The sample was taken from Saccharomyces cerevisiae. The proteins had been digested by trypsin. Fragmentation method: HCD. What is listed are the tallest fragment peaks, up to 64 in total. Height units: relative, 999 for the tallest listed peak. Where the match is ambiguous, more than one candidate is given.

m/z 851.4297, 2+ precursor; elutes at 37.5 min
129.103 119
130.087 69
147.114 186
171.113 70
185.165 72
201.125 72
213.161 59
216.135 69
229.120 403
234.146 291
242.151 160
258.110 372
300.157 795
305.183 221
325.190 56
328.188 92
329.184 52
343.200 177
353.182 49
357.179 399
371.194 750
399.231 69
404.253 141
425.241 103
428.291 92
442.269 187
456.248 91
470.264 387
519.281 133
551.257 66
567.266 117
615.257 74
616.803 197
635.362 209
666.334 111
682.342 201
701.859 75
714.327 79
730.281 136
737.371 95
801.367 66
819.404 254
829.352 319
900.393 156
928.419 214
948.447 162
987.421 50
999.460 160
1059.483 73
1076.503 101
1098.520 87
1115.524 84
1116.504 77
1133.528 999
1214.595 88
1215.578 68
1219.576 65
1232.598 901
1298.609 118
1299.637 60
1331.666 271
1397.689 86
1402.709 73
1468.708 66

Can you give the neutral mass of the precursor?
Result 1700.845 Da; calc: (m/z − 1.00728) × 2.

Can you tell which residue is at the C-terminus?
That is lysine (K).

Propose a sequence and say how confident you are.
1) LDAAVVGQEHYDVASK [99%]

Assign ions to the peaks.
{"y10": 1133.528, "y11": 1232.598, "b3": 300.157, "b4": 371.194, "b2": 229.120, "int DAAV": 357.179, "b5": 470.264, "int QE": 258.110, "y2": 234.146, "y12": 1331.666, "y7": 819.404, "y3": 305.183, "y6": 682.342, "y11(2+)": 616.803, "a5": 442.269, "y1": 147.114, "a4": 343.200, "y8": 948.447, "int AAV": 242.151, "y4": 404.253, "y5": 519.281, "y1-H2O": 129.103, "b12": 1298.609, "y10(2+)": 567.266, "y12(2+)": 666.334, "y9": 1076.503, "y14(2+)": 737.371, "y11-H2O": 1214.595, "b13": 1397.689, "y10-H2O": 1115.524, "y10-NH3": 1116.504, "y13(2+)": 701.859, "y9-NH3": 1059.483, "y13": 1402.709, "a2": 201.125, "int AV": 171.113, "y2-H2O": 216.135, "y1-NH3": 130.087, "y11-NH3": 1215.578, "b14": 1468.708, "b4-H2O": 353.182}

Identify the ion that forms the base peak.
The ion y10 gives the peak at m/z 1133.528; it corresponds to the last 10 residues (GQEHYDVASK), charge 1+.

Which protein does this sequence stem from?
ATP synthase subunit beta, mitochondrial (ATP2, P00830), residues 391 to 406.

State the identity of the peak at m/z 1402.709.
That peak, m/z 1402.709, is y13: the last 13 residues (AVVGQEHYDVASK), charge 1+.

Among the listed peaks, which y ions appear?
y1, y2, y3, y4, y5, y6, y7, y8, y9, y10, y11, y12, y13 and y14.